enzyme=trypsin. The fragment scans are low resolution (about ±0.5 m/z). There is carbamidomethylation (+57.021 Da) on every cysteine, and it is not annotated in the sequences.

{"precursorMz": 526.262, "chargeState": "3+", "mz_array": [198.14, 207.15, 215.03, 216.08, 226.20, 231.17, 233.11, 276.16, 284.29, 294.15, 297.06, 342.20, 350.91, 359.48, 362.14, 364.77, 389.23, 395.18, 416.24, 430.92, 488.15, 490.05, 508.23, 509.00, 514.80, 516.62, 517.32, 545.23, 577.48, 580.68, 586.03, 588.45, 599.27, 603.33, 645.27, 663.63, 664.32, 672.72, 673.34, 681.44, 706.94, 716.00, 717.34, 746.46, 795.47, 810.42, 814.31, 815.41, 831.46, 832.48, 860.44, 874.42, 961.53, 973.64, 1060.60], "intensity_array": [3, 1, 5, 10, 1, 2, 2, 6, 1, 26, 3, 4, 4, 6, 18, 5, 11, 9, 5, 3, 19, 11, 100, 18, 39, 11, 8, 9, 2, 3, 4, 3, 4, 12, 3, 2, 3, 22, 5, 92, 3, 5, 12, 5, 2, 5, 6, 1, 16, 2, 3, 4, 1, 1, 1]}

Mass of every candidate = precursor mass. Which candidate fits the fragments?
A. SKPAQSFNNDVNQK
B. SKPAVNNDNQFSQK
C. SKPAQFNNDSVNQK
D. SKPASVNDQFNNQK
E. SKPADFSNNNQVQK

Answer: A, SKPAQSFNNDVNQK. Per candidate, the matched b and y ions number 16 for A, 5 for B, 6 for C, 5 for D and 4 for E.

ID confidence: 99%
Annotation:
- y3, 389.23
- y5, 603.33
- y6, 717.34
- y7, 831.46
- y7^2, 416.24
- y8^2, 490.05
- y12^2, 681.44
- b2, 216.08
- b6, 599.27
- b7, 746.46
- b8, 860.44
- b8^2, 430.92
- b10^2, 545.23
- b13^2, 716.00
- b2-18, 198.14
- y4 or b9^2, 488.15
- y12-18^2 or y12-17^2, 672.72
- y7 isotope, 832.48